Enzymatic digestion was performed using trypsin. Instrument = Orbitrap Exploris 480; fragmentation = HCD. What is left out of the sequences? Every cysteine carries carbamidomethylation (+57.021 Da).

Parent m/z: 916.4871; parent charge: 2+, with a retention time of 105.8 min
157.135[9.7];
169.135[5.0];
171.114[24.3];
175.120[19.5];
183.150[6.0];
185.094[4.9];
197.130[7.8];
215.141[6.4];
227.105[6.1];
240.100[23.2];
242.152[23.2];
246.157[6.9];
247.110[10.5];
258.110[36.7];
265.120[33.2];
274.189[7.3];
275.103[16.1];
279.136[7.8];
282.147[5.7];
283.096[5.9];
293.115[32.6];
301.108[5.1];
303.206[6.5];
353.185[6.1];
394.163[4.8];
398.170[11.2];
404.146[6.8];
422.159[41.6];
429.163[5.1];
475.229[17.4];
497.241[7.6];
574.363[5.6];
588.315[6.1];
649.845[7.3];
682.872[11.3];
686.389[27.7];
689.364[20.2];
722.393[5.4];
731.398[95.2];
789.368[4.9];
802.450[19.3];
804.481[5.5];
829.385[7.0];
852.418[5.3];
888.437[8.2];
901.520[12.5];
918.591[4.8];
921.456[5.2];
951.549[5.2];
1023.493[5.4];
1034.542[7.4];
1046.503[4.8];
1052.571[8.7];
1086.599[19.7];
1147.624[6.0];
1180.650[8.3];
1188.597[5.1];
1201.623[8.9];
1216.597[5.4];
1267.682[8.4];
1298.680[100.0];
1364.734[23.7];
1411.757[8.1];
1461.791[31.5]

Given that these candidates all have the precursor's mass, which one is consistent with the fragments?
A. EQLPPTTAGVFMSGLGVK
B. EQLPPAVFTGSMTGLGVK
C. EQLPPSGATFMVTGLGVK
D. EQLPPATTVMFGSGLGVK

The answer is C.

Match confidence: very high
Fragment annotation:
240.100,b2-H2O+
258.110,b2+
282.147,internal PPS
303.206,y3+
353.185,b3-H2O+
574.363,y6+
682.872,y14++
722.393,y15-H2O++
731.398,y15++
951.549,y9+
1180.650,y12+
1267.682,y13+
1364.734,y14+
1461.791,y15+